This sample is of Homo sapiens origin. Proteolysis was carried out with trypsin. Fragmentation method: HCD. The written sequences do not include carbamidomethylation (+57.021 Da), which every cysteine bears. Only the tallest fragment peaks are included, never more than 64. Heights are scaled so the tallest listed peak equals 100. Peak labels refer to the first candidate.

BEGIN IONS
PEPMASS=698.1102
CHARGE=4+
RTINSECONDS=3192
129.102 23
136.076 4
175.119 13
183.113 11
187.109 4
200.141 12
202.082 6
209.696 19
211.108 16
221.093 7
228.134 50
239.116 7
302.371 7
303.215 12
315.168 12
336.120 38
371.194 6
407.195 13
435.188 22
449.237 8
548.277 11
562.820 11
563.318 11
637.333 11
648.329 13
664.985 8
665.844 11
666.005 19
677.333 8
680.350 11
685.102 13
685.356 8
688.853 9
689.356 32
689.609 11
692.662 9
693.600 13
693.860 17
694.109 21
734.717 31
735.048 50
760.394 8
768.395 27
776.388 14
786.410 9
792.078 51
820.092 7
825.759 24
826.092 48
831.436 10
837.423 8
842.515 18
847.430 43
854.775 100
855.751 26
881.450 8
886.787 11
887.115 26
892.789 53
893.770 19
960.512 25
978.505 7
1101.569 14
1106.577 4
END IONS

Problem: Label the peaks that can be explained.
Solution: y1 = 175.119 | y2 = 303.215 | y5 = 689.356 | y6 = 760.394 | y7 = 831.436 | y8 = 978.505 | y9 = 1106.577 | y18 2+ = 1101.569 | y18 3+ = 734.717 | y19 3+ = 768.395 | y20 3+ = 792.078 | y21 3+ = 825.759 | y22 3+ = 854.775 | y23 3+ = 892.789 | b2 = 228.134 | b3 = 315.168 | b7 = 685.356 | b2-NH3 = 211.108 | a2 = 200.141 | precursor-H2O 4+ = 693.600 | precursor-NH3 4+ = 693.860 | NS internal = 202.082 | TATP internal = 371.194 | precursor-NH3 4+ isotope = 694.109 | y18 3+ isotope = 735.048 | y21 3+ isotope = 826.092

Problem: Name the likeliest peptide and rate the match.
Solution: INSTATPDQDRDKIKQFAAQEEKR
Conf.: confident, 99%

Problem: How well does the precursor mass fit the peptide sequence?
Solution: Since the calculated m/z is 698.1099, the error works out to +0.5 ppm.

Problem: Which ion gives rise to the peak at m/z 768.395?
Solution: What appears at m/z 768.395 is y19 3+, namely the last 19 residues (TPDQDRDKIKQFAAQEEKR), charge 3+.

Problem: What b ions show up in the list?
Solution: b2, b3 and b7.